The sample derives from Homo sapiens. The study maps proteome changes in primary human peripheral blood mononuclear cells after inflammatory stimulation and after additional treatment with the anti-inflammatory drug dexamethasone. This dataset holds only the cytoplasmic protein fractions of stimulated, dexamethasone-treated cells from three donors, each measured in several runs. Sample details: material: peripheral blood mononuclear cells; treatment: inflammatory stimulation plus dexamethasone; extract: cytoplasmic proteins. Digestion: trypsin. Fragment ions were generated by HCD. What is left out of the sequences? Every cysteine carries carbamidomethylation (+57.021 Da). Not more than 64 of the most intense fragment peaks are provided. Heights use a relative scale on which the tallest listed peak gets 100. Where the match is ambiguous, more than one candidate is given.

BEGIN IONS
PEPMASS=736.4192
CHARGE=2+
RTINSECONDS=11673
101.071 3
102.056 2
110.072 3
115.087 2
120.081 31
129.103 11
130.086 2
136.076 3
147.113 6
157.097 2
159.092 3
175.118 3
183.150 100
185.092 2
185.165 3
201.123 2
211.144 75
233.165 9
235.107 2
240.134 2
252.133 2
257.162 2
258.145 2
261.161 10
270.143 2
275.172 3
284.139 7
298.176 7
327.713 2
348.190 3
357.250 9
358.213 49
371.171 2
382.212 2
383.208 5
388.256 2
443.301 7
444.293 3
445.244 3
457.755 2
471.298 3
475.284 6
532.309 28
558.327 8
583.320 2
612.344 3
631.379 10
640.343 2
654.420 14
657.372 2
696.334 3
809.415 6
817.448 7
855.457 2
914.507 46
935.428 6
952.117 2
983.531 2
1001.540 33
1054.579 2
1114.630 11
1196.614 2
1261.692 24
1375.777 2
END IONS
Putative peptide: PIFLSPWVGSLQK
Match confidence: 99%
Modifications: none; Molecular formula: C72H110N16O17; Theoretical neutral mass: 1470.8235 Da; Intensity explained: 86%; Bond coverage: 11 of 12; Taxon: Homo sapiens; Neutral mass: 1470.824 Da; Order taken from the database: P1-I2
Explained peaks: 101.071 immonium Q, 120.081 immonium F, 129.103 y1-H2O, 130.086 y1-NH3, 147.113 y1, 157.097 int. VG, 159.092 immonium W, 183.150 a2, 185.092 int. SP, 201.123 int. LS, 211.144 b2, 233.165 int. IF-CO, 257.162 y2-H2O, 258.145 y2-NH3, 261.161 int. IF, 275.172 y2, 284.139 int. PW, 298.176 int. LSP, 348.190 int. FLS, 358.213 b3, 371.171 int. SPW, 383.208 int. PWV, 388.256 y3, 443.301 a4, 445.244 int. FLSP, 457.755 y8++, 471.298 b4, 475.284 y4, 532.309 y5, 558.327 b5, 631.379 y6, 640.343 int. PWVGSL, 817.448 y7, 914.507 y8, 983.531 y9-H2O, 1001.540 y9, 1114.630 y10, 1261.692 y11